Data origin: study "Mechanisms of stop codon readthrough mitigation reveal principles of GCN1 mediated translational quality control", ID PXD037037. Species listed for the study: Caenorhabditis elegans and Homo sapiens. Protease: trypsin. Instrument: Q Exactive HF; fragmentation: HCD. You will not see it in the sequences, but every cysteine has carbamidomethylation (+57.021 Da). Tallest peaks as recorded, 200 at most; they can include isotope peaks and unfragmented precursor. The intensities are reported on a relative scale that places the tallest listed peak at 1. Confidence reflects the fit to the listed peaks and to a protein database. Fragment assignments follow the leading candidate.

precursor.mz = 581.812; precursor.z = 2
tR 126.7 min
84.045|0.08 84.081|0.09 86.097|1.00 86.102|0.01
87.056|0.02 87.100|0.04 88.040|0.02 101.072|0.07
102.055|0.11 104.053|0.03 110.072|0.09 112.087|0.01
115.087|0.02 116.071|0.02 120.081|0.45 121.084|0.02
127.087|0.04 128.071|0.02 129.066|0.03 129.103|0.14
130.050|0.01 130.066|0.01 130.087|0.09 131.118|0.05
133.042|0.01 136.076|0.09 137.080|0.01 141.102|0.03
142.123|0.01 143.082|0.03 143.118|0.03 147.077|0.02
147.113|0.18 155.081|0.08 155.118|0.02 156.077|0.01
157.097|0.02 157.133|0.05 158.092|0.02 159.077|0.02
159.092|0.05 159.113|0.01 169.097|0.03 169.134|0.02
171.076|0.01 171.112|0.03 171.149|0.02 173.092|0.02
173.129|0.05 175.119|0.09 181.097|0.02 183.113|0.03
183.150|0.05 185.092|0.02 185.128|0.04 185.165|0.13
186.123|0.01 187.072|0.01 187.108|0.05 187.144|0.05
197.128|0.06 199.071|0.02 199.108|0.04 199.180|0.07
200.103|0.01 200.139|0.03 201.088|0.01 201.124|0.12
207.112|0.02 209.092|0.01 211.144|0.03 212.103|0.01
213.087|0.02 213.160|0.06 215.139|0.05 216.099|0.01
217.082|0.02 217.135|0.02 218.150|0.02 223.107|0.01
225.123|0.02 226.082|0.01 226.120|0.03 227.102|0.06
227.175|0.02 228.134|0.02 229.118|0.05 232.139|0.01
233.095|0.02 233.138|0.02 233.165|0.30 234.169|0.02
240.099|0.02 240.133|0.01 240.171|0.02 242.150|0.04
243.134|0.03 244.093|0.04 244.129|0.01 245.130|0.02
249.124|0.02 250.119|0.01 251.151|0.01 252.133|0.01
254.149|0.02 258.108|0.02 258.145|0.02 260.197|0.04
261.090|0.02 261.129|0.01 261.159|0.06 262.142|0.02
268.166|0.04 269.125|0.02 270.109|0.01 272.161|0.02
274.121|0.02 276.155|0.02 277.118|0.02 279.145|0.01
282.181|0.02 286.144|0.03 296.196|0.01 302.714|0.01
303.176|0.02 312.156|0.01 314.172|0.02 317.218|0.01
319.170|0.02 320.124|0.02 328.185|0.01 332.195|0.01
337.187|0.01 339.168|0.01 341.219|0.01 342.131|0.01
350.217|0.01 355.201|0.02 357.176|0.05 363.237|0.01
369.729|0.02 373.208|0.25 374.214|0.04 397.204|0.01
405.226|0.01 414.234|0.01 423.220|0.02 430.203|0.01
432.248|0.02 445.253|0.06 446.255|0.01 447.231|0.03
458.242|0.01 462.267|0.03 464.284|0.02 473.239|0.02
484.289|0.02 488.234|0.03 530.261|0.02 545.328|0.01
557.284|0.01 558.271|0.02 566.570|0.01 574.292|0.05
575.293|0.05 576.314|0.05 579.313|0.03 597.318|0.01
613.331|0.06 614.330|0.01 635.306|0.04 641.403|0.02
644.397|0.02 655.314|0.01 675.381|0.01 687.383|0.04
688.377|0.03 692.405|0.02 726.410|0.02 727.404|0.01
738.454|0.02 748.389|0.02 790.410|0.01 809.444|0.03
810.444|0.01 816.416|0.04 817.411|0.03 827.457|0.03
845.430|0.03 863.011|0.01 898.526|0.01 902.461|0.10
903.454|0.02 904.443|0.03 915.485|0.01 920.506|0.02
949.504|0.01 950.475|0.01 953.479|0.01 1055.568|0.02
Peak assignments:
y1 +K	147.113
y2 +E	276.155
y3 +P	373.208
y4 +D	488.234
y5 +F	635.306
y6 +L	748.389
y7 +P	845.430
y7^2+	423.220
y8 +G	902.461
b2 +FI	261.159
b6	675.381
b7 +D	790.410
y1-H2O	129.103
y1-NH3	130.087
y2-H2O	258.145
y3-H2O	355.201
a2	233.165
int(GP-CO)	127.087
int(IG-CO)	143.118
int(GP)	155.081
int(IG)	171.112
int(PL-CO)	183.150
int(DP-CO)	185.092
int(PE-CO)	199.108
int(PE-H2O)	209.092
int(PL)	211.144
int(DP)	213.087
int(PE)	227.102
int(IGP)	268.166
int(DPE)	342.131
int(PLFD)	473.239
imm E-H2O	84.045
imm K-NH3	84.081
imm L/I	86.097
imm D	88.040
imm E	102.055
imm F	120.081
imm L/I 13C	87.100
imm F 13C	121.084
a2 13C	234.169
y3 13C	374.214
Best hit: FIGPLFDPEK (99%)
Modifications: none
Chemical formula: C57H83N11O15
Monoisotopic mass: 1161.6070 Da
Precursor neutral mass: 1161.609 Da
Residues whose order the peaks leave open: F1-I2